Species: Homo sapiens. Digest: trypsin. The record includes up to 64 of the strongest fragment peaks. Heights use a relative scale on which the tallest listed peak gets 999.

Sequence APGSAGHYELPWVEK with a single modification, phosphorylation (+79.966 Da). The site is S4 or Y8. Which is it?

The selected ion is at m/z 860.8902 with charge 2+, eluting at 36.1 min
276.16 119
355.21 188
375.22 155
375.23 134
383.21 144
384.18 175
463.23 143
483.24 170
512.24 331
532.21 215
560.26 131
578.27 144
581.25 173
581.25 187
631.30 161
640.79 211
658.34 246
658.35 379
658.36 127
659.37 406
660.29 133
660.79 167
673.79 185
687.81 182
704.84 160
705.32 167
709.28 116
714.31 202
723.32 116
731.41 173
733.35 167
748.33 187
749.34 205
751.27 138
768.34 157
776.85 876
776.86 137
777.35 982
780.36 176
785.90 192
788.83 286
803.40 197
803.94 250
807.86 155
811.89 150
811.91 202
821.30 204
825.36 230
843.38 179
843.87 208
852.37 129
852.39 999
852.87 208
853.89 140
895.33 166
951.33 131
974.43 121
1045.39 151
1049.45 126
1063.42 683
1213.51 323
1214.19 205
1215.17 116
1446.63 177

Supporting ion data: b5 at 384.18, b7 at 578.27 and y9^2+ at 640.79. Fit: Y8, not S4. The modification resides on Y8; written in full, APGSAGHY(ph)ELPWVEK.

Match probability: 99%
Peaks accounted for: 375.22 y3, 658.35 y5, 640.79 y9^2+, 748.33 y12^2+, 776.85 y13^2+, 825.36 y14^2+, 384.18 b5, 578.27 b7, 821.30 b8, 1063.42 b10, 532.21 b10^2+, 673.79 b12^2+, 723.32 b13^2+, 660.29 y10-H2O^2+, 660.79 y10-NH3^2+, 768.34 y13-NH3^2+, 560.26 b7-H2O, 1045.39 b10-H2O, 714.31 b13-H2O^2+, 811.91 precursor-H3PO4^2+, 852.37 precursor-NH3^2+, 383.21 internal PWV, 777.35 y13^2+ isotope